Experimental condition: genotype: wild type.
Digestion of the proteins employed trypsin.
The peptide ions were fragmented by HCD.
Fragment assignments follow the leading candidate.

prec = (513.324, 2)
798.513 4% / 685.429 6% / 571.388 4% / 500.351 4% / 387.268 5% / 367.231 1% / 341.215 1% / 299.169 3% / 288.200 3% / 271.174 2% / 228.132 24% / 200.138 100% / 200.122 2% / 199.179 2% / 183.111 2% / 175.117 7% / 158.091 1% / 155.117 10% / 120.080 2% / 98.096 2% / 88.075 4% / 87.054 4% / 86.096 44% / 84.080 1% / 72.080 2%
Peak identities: {"V immonium": 72.080, "L/I immonium": 86.096, "a1": 87.054, "y1-NH3": 158.091, "y1": 175.117, "a2": 200.138, "b2": 228.132, "y2-NH3": 271.174, "y2": 288.200, "internal LNA": 299.169, "b3": 341.215, "y3": 387.268, "y4": 500.351, "y5": 571.388, "y6": 685.429, "y7": 798.513}
Interpretation: (cam)-GLLNAIVIR
How sure: 40%